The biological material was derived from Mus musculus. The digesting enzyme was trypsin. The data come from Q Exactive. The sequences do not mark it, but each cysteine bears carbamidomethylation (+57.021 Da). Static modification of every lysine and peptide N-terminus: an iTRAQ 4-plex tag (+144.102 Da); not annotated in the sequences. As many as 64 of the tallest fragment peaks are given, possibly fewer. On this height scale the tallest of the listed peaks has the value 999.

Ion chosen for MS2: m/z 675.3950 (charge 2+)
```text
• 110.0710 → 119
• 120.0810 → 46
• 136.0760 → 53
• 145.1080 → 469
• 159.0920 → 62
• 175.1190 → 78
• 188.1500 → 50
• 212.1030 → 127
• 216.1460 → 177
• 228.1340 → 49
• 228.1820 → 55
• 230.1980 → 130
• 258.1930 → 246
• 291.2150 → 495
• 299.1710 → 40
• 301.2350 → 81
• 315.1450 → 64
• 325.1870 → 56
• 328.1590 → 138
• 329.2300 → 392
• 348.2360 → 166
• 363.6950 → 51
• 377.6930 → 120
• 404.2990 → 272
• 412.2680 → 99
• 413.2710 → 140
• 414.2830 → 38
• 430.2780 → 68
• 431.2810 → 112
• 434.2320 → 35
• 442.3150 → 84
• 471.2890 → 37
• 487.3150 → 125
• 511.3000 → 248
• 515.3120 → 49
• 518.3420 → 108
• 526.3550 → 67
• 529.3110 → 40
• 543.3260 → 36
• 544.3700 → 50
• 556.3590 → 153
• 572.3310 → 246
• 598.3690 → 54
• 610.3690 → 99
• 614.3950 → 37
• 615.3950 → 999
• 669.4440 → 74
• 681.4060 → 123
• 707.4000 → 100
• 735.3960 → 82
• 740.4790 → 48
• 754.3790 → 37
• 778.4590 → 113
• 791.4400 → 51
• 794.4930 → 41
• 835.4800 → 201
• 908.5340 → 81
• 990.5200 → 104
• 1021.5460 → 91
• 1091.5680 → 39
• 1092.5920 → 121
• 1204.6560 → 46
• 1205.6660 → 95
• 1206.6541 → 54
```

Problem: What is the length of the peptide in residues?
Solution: Peptide length = 9 residues.

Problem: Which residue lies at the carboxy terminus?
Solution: Lysine, K.

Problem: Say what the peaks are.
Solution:
291.2150: y1
404.2990: y2
518.3420: y3
615.3950: y4
778.4590: y5
835.4800: y6
1092.5920: y8
258.1930: b1
329.2300: b2
515.3120: b3
572.3310: b4
735.3960: b5
598.3690: y4-NH3
230.1980: a1
301.2350: a2
487.3150: a3
707.4000: a5
212.1030: int. PN
228.1340: int. NL
315.1450: int. AWG
325.1870: int. PNL
136.0760: immonium Y
159.0920: immonium W
145.1080: cleaved tag

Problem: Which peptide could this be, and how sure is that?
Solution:
  IAWGYPNLK (prob. 0.99)

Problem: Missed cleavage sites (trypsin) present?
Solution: Missed sites: 0.

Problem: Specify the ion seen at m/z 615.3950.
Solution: m/z 615.3950 = y4; the last 4 residues (PNLK), charge 1+.